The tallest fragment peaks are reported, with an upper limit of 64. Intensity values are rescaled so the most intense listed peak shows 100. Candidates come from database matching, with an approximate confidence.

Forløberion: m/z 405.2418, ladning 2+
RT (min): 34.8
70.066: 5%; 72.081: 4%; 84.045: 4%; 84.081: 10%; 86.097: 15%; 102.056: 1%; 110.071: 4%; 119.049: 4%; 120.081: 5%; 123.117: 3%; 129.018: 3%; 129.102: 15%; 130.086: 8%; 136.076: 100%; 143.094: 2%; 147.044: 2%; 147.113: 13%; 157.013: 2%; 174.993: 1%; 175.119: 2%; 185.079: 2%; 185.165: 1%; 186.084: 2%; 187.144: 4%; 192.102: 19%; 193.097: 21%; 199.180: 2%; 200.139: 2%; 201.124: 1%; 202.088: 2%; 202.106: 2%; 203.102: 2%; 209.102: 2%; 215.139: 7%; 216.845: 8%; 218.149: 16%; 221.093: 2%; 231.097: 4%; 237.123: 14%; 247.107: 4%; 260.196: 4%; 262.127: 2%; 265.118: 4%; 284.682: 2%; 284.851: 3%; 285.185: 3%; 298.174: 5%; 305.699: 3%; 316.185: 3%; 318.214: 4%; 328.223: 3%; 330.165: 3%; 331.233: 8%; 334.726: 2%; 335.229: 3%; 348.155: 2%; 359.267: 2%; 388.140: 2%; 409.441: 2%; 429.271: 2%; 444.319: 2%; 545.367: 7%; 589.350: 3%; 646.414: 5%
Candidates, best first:
* YTTLIAK	very high
Mods: none
Elemental formula: C38H64N8O11
Mass error: -0.5 ppm
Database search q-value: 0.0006
Source protein: Testin (Tes, P47226)
Protein positions: 77-83
Measured neutral mass: 808.469 Da
Fragment ions: immonium K-NH3 = 84.081; immonium L/I = 86.097; y1-H2O = 129.102; y1-NH3 = 130.086; immonium Y = 136.076; y1 = 147.113; internal TL-CO = 187.144; y2-H2O = 200.139; y2-NH3 = 201.124; internal TT = 203.102; internal TL = 215.139; y2 = 218.149; a2 = 237.123; b2-H2O = 247.107; b2 = 265.118; internal TTL-H2O = 298.174; internal TTL = 316.185; internal TLI = 328.223; y3 = 331.233; b3-H2O = 348.155; internal TTLI = 429.271; y4 = 444.319; y5 = 545.367; y6 = 646.414

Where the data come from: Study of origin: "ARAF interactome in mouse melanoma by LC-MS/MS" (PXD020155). Species of origin: Mus musculus. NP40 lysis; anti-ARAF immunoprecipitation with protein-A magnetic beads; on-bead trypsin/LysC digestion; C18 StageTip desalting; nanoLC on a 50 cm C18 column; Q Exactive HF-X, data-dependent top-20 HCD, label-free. Conditions of this sample: strain: NRAS-mutated mouse melanoma cells; material: cultured melanoma cells; medium: HAM F-12 with 10% fetal bovine serum; extract: anti-ARAF immunoprecipitation, on-bead tryptic digest. Proteins were subjected to digestion with trypsin. The instrument was Q Exactive HF-X, and the fragmentation method was HCD.